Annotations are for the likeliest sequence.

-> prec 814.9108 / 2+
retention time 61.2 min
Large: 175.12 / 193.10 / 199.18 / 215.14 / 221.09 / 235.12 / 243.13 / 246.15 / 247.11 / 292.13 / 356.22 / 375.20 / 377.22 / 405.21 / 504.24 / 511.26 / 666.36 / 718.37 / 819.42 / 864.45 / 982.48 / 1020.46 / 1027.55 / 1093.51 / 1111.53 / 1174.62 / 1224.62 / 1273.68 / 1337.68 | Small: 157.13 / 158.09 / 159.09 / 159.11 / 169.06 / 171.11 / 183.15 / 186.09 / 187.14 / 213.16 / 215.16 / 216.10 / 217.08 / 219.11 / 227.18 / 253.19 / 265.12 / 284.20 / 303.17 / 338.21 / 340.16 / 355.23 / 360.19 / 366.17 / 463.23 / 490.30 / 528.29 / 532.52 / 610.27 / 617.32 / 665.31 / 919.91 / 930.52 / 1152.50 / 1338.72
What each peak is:
175.12 → y1
246.15 → y2
375.20 → y3
504.24 → y4
617.32 → y5
718.37 → y6
819.42 → y7
982.48 → y8
1111.53 → y9
1224.62 → y10
1337.68 → y11
221.09 → b2
292.13 → b3
405.21 → b4
158.09 → y1-17
1093.51 → y9-18
193.10 → a2
377.22 → a4
187.14 → internal TL-28
199.18 → internal LI-28
215.14 → internal TL
227.18 → internal LI
243.13 → internal IE
247.11 → internal YT-18
265.12 → internal YT
338.21 → internal LIE-18
356.22 → internal LIE
Assignment: GYALIEYTTLEEAR (prob. 0.99)
Modifications: none
Chemical formula: C73H113N17O25
Monoisotopic mass: 1627.8094 Da
Bond coverage: 12 of 13
Protein: RNA-binding protein 8A-A (MMYC01_208174, A0A175VX98)
Position in protein: 93-106
Organism: Madurella mycetomatis
Precursor neutral mass: 1627.807 Da

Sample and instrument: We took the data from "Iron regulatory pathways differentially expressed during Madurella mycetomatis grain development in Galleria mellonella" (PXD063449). Sample source (organism): Madurella mycetomatis. Protein digestion was performed with trypsin. The mass spectrometer used was Q Exactive, with HCD as the fragmentation method.